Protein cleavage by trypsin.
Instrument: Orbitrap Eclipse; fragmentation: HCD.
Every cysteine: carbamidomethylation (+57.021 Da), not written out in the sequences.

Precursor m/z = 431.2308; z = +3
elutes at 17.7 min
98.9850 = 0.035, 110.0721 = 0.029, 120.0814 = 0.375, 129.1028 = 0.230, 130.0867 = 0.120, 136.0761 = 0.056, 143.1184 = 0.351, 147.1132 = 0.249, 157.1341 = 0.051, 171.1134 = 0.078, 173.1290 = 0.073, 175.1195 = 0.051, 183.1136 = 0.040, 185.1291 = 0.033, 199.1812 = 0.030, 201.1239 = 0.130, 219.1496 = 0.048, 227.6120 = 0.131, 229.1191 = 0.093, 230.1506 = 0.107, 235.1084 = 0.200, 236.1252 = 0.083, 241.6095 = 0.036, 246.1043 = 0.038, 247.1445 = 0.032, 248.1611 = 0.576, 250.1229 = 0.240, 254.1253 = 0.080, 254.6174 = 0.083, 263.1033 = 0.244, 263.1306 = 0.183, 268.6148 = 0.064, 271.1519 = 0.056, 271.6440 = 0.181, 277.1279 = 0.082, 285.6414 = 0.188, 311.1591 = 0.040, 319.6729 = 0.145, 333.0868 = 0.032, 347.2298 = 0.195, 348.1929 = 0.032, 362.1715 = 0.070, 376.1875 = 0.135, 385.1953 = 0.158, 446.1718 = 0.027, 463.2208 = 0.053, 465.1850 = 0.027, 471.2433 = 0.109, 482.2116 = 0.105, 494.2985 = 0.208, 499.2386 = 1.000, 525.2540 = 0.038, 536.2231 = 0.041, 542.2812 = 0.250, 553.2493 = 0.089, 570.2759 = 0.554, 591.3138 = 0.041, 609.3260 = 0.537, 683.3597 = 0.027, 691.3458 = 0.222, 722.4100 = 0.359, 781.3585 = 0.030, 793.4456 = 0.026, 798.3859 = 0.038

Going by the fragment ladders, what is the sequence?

The precursor is at m/z 431.2308, its charge is 3+, and its neutral mass is 1290.671 Da.

y series, read from the C-terminus, starting from water plus a proton (19.018):
y1 147.1132: +128.0954 = K
y2 248.1611: +101.0479 = T
y3 347.2298: +99.0687 = V
y4 494.2985: +147.0687 = F
y5 609.3260: +115.0275 = D
y6 722.4100: +113.0840 = L/I
y7 793.4456: +71.0356 = A
Step from the last y ion to MH+: 498.23 = residues not identified by this step

b ions read from the N-terminal end; the starting point is a proton (1.007):
b2 271.1519: +270.1446 = maybe N + R; order not shown
b3 385.1953: +114.0434 = N
b4 499.2386: +114.0433 = N
b5 570.2759: +71.0373 = A
b6 683.3597: +113.0838 = L/I
b7 798.3859: +115.0262 = D

Sequence with mass gaps: [270.1446]NNALDFVTK. L = Leu or Ile.

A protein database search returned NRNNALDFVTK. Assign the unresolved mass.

270.1446 = NR (calculated 270.144)
The whole peptide comes to 1290.668 Da, against 1290.671 measured.

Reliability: near certain
Peak annotations: 147.1132 (y1), 248.1611 (y2), 347.2298 (y3), 494.2985 (y4), 609.3260 (y5), 722.4100 (y6), 793.4456 (y7), 271.1519 (b2), 385.1953 (b3), 499.2386 (b4), 250.1229 (b4^2), 570.2759 (b5), 285.6414 (b5^2), 683.3597 (b6), 798.3859 (b7), 129.1028 (y1-H2O), 130.0867 (y1-NH3), 230.1506 (y2-H2O), 591.3138 (y5-H2O), 254.1253 (b2-NH3), 482.2116 (b4-NH3), 241.6095 (b4-NH3^2), 553.2493 (b5-NH3), 277.1279 (b5-NH3^2), 781.3585 (b7-NH3), 471.2433 (a4), 542.2812 (a5), 157.1341 (internal AL-CO), 173.1290 (internal VT-CO), 183.1136 (internal VT-H2O), 185.1291 (internal AL), 201.1239 (internal VT), 219.1496 (internal FV-CO), 229.1191 (internal LD), 235.1084 (internal DF-CO), 247.1445 (internal FV), 263.1033 (internal DF), 348.1929 (internal FVT), 362.1715 (internal DFV), 376.1875 (internal LDF), 463.2208 (internal DFVT), 120.0814 (immonium F)